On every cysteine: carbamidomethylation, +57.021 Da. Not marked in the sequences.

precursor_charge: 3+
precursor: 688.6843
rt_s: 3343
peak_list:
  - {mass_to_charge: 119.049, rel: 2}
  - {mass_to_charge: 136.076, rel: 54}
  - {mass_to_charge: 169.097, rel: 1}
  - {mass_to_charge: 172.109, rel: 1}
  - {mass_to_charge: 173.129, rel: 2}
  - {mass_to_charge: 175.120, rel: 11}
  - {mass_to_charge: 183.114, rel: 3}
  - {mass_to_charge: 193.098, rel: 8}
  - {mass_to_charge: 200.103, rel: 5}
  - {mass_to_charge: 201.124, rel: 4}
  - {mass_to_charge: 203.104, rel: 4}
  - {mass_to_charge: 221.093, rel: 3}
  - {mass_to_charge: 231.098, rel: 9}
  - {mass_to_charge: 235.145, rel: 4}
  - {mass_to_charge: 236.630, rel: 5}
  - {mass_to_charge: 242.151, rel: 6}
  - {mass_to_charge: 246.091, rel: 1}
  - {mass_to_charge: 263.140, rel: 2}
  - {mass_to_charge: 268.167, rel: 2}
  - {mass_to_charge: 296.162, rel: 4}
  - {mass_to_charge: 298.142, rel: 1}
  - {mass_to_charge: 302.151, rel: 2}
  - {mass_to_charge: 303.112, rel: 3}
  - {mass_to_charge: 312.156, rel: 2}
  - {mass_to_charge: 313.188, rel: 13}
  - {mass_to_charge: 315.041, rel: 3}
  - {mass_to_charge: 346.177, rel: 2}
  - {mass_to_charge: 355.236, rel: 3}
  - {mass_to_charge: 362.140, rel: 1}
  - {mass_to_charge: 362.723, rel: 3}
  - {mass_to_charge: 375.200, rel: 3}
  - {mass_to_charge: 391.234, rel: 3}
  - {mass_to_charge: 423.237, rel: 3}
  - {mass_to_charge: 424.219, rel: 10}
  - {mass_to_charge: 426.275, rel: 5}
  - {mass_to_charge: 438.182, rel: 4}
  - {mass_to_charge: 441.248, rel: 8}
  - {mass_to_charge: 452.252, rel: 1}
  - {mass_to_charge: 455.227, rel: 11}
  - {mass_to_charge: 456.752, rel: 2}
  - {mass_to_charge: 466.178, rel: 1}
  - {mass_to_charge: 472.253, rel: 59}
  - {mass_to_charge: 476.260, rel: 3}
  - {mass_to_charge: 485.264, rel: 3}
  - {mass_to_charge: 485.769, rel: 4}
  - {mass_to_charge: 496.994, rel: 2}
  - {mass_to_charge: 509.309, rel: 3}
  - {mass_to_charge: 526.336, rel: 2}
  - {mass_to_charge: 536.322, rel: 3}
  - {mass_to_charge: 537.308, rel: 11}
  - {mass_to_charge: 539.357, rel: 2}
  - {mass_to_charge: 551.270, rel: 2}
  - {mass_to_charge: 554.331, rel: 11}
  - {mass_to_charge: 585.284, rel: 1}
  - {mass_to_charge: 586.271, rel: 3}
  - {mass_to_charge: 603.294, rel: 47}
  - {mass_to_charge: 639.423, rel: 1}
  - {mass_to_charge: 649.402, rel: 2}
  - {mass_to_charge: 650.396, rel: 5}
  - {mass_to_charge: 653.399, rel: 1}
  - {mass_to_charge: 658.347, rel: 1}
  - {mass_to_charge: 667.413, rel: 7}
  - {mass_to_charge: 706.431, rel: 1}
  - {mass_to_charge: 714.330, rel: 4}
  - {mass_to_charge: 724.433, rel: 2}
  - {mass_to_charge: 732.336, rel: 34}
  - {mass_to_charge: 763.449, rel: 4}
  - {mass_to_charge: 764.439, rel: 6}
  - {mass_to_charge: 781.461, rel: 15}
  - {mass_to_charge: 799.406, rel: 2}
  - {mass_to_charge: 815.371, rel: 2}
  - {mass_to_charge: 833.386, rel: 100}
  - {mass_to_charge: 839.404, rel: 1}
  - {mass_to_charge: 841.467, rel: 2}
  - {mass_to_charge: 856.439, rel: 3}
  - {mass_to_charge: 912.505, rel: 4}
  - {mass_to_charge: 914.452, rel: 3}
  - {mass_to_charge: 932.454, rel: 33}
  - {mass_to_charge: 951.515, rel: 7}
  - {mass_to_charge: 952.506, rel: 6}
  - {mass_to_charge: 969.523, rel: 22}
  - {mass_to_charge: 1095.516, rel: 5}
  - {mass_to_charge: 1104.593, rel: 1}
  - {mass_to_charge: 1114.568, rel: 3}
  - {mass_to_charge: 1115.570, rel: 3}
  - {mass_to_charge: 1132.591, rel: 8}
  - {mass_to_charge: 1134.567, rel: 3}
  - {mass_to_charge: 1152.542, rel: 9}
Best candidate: QAIQILGGMGYVTEMPAER
Reliability: 99%
Calculated monoisotopic mass: 2063.0180 Da
Explained intensity: 91%
Stretches of unproven order: Q1-A2, A17-E18
Peak assignments:
175.120	y1
375.200	y3
472.253	y4
236.630	y4^2+
603.294	y5
302.151	y5^2+
732.336	y6
833.386	y7
932.454	y8
1095.516	y9
1152.542	y10
200.103	b2
313.188	b3
441.248	b4
554.331	b5
667.413	b6
724.433	b7
781.461	b8
912.505	b9
969.523	b10
1132.591	b11
455.227	y4-NH3
585.284	y5-H2O
586.271	y5-NH3
714.330	y6-H2O
815.371	y7-H2O
914.452	y8-H2O
296.162	b3-NH3
423.237	b4-H2O
424.219	b4-NH3
536.322	b5-H2O
537.308	b5-NH3
649.402	b6-H2O
650.396	b6-NH3
706.431	b7-H2O
763.449	b8-H2O
764.439	b8-NH3
951.515	b10-H2O
1114.568	b11-H2O
1115.570	b11-NH3
172.109	a2
526.336	a5
639.423	a6
1104.593	a11
169.097	int. PA
173.129	int. VT-CO
183.114	int. VT-H2O
193.098	int. GY-CO
201.124	int. VT
203.104	int. TE-CO
221.093	int. GY
231.098	int. TE
235.145	int. YV-CO
242.151	int. IQ
246.091	int. GGM
263.140	int. YV
298.142	int. PAE
303.112	int. GGMG
355.236	int. IQI
362.140	int. TEM
426.275	int. AIQI
136.076	Y immonium

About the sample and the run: Sample from Homo sapiens. Which fragmentation method? HCD.